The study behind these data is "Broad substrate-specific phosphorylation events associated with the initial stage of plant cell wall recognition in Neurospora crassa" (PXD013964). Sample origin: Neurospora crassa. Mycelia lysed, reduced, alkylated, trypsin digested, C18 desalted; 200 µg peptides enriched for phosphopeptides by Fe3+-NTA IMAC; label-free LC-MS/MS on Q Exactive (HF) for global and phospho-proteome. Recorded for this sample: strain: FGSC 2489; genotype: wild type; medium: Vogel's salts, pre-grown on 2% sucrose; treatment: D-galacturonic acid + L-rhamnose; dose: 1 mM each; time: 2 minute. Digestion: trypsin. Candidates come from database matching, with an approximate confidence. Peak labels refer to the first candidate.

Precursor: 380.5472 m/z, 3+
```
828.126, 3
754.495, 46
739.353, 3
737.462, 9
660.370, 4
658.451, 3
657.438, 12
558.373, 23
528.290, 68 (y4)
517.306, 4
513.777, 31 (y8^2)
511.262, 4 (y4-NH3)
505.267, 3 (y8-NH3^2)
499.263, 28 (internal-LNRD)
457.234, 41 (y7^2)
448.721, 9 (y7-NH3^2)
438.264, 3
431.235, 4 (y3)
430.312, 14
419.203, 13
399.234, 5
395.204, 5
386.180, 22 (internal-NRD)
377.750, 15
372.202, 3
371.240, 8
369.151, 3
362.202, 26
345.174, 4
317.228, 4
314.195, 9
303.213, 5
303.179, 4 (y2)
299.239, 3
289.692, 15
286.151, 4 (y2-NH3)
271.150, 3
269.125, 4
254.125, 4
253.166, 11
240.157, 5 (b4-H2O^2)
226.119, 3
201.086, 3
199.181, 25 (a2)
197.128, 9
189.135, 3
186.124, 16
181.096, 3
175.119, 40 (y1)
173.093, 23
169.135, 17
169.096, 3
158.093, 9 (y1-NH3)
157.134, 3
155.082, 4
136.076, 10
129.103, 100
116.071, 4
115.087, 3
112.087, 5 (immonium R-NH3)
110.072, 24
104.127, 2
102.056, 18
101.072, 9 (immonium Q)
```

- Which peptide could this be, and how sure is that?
  1) LLNRDPQQR: 0.99

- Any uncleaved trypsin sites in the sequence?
  1 in total, after R4.

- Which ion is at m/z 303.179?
  At m/z 303.179 the ion is y2, which denotes the last 2 residues (QR), charge 1+.

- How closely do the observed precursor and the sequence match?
  By calculation the m/z is 380.5475, which means an error of -0.8 ppm.

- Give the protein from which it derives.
  non-specific serine/threonine protein kinase (stk-50, Q7RVX6), residues 529 to 537.